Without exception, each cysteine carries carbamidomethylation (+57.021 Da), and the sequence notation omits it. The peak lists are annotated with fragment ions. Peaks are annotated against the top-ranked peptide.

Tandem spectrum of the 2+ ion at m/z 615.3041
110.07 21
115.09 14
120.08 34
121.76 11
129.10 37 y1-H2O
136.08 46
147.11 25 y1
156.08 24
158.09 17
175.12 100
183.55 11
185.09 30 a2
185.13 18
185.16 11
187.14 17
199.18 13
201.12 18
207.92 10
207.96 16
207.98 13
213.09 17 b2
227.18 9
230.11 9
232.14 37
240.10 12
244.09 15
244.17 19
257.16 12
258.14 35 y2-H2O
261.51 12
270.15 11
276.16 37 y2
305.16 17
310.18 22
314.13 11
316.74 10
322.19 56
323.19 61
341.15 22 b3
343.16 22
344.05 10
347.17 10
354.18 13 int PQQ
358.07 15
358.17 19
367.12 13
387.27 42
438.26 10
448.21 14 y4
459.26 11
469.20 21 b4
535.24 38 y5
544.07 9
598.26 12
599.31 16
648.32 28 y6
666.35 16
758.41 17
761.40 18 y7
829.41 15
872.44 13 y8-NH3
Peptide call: DPQQIISGN(deam)EK
ID confidence: very strong, 99%
Modifications: deamidation on N9 | Calculated mass: 1228.5935 Da | Backbone bonds with an ion: 8 of 10 | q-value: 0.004 | Precursor neutral mass: 1228.594 Da | Order not fixed by the main ion series: D1-P2, G8-N9

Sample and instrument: The enzyme used for digestion was trypsin. Acquisition details: instrument Q Exactive, fragmentation HCD.